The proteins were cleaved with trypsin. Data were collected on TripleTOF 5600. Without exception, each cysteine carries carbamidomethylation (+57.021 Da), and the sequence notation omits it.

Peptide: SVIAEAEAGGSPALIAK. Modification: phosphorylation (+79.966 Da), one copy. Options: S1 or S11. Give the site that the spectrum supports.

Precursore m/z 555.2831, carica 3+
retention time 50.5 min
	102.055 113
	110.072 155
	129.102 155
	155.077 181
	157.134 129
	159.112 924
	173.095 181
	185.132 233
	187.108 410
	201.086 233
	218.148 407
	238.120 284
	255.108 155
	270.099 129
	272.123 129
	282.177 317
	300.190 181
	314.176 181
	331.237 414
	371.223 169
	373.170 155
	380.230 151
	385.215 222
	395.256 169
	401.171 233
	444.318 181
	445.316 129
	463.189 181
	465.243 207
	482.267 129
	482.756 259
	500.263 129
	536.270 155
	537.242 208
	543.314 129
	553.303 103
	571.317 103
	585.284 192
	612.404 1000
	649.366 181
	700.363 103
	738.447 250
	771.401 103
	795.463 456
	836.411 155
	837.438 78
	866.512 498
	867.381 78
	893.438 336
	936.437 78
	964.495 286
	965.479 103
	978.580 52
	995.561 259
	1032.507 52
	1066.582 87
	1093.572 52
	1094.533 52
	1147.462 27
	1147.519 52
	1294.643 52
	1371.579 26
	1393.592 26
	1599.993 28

The modification is located at S11, i.e. SVIAEAEAGGS(ph)PALIAK. Looking at b2 at 187.108, y9 at 893.438 and y10 at 964.495, the match is with S11, not with S1.

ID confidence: 0.99
Explained peaks:
y2 218.148
y3 331.237
y4 444.318
y6 612.404
y8 836.411
y9 893.438
y10 964.495
y10^2+ 482.756
b2 187.108
b3 300.190
b4 371.223
b5 500.263
b6 571.317
b7 700.363
b8 771.401
y1-H2O 129.102
y8-H3PO4 738.447
y9-H3PO4 795.463
y10-H3PO4 866.512
y11-H3PO4 995.561
y12-H3PO4 1066.582
y12-NH3 1147.519
b3-H2O 282.177
b5-H2O 482.267
b6-H2O 553.303
a2 159.112
a6 543.314
int AE 201.086
int AEA 272.123
immonium E 102.055